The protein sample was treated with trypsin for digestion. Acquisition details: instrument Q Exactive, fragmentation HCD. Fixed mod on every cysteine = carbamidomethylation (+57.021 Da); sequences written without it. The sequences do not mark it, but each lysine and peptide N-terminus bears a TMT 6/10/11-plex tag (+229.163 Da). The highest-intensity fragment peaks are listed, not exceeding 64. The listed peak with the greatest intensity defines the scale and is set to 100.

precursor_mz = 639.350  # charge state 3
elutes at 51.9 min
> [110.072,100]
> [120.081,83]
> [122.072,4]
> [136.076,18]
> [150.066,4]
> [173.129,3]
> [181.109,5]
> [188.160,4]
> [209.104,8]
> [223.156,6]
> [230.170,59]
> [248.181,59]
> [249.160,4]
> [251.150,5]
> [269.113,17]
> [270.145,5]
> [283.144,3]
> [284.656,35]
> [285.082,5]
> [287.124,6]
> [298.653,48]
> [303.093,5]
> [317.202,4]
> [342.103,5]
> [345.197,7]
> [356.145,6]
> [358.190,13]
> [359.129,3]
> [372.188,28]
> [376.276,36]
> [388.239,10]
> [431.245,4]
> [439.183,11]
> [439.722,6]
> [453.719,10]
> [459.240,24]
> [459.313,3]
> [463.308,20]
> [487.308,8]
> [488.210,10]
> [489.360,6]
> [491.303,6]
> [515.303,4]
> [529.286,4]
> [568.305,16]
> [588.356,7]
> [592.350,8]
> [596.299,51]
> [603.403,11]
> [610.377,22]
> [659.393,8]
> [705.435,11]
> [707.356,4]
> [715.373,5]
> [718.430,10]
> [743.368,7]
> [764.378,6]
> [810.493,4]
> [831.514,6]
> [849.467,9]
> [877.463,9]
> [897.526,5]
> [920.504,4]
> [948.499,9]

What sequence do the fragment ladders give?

The precursor is at m/z 639.350, its charge is 3+, and its neutral mass is 1915.028 Da.

Reading from the C-terminal end, the y series starts at water plus a proton (19.018):
y1 376.276: +357.258 = K(+229.16)
y2 463.308: +87.032 = S
y3 610.377: +147.069 = F
y5 810.493: +200.116 = a gap (could be L/I + S, or T + V, in either order)
y6 897.526: +87.033 = S
The whole peptide (MH+) lies 1018.51 above the last y ion, matching a gap, left open

From the N-terminus, the b series, with one proton (1.007) as its origin:
b1 345.197: +344.190 = D with the terminal +229.16
b2 459.240: +114.043 = N
b3 596.299: +137.059 = H
b4 743.368: +147.069 = F

The complement of y 897.526 lies 276.15 from b 743.368: a gap (could be L/I + Y, in either order)

Putting the steps together: DNHF{276.15}S{200.116}FSK. This is not a full sequence.

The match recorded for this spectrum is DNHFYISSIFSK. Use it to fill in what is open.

The gap of 276.15 is YI, calculated 276.147.
The gap of 200.116 is SI, calculated 200.116.
Total: 1915.025 Da calculated, 1915.028 Da from the precursor.

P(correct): 99%
What each peak is:
110.072	immonium H
120.081	immonium F
230.170	intact tag
596.299	b3
298.653	b3^2
376.276	y1
372.188	b4^2
459.240	b2
610.377	y3
463.308	y2
136.076	immonium Y
568.305	a3
453.719	b5^2
345.197	b1
743.368	b4
223.156	y2-18^2
897.526	y6
715.373	a4
810.493	y5
317.202	a1
431.245	a2